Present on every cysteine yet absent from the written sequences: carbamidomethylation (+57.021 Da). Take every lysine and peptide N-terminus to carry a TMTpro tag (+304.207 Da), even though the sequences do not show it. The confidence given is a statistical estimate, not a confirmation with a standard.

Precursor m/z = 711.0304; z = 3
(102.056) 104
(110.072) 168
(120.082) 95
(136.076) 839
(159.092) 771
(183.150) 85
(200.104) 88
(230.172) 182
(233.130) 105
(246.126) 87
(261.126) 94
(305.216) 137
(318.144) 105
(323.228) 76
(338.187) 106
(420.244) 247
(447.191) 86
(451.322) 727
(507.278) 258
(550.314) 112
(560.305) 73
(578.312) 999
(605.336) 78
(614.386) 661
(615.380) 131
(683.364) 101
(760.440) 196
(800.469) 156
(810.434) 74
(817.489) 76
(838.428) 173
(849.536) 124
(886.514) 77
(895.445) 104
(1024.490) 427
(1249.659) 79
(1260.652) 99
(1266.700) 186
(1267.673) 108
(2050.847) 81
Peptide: DSAPYGEYGSWYK (confidence 99%)
Modifications: only the fixed ones | Calculated monoisotopic mass: 2130.0555 Da | Precursor error: +6.5 ppm | Explained intensity: 74% | Backbone bonds with an ion: 9 of 12 | From protein: Kinesin light chain (Klc2, Q91YS4) | Taxon: Mus musculus | Observed mass: 2130.069 Da | Residues the ladder does not order: P4-Y5, Y8-S10
Peaks accounted for: Imm-E (102.056), Imm-Y (136.076), Imm-W (159.092), internal-PY-CO (233.130), internal-PY (261.126), intact tag (305.216), internal-PYG (318.144), b1 (420.244), internal-PYGE (447.191), y1 (451.322), b2 (507.278), a3 (550.314), b3-H2O (560.305), b3 (578.312), y2 (614.386), y3 (800.469), a5 (810.434), b5 (838.428), b6 (895.445), b7 (1024.490)

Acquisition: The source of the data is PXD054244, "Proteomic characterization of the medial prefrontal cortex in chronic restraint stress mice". The sample material stems from Mus musculus. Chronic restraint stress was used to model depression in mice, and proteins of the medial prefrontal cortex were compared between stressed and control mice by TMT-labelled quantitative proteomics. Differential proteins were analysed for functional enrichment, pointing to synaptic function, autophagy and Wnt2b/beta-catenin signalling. Digestion: trypsin. MS instrument: Orbitrap Fusion Lumos.